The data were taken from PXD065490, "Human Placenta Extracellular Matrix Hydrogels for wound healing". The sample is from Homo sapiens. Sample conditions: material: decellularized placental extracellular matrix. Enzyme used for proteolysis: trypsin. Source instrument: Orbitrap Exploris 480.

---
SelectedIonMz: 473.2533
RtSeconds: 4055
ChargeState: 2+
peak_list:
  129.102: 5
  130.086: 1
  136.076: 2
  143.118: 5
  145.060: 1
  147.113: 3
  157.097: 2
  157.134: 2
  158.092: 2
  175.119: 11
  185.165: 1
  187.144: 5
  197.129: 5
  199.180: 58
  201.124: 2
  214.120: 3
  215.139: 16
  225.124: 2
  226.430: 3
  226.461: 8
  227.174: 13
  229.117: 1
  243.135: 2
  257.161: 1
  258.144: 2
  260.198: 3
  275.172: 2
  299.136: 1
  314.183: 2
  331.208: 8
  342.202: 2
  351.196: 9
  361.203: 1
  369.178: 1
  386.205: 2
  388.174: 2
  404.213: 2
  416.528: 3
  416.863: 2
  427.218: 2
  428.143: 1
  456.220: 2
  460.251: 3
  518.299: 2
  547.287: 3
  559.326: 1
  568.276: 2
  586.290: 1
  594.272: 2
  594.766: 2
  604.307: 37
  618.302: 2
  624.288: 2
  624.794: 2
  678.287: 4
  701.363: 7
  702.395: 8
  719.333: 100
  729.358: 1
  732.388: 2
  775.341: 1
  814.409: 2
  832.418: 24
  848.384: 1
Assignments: 175.119 = y1 | 331.208 = y3 | 460.251 = y4 | 547.287 = y5 | 604.307 = y6 | 719.333 = y7 | 832.418 = y8 | 227.174 = b2 | 342.202 = b3 | 158.092 = y1-NH3 | 257.161 = y2-NH3 | 314.183 = y3-NH3 | 586.290 = y6-H2O | 814.409 = y8-H2O | 199.180 = a2 | 129.102 = internal-GV-CO | 145.060 = internal-GS | 157.097 = internal-GV | 201.124 = internal-LD-CO | 229.117 = internal-LD
Putative IDs:
1. LLDGSEGVR (secure, 99%)
Modified residues: none
Elemental formula: C39H68N12O15
Theoretical neutral mass: 944.4927 Da
Precursor mass error: -0.7 ppm
Share of listed intensity explained: 68%
Backbone bonds with an ion: 7 of 8
Source protein: Collagen alpha-3(VI) chain (COL6A3, P12111)
Residues: 1033-1041
Taxon: Homo sapiens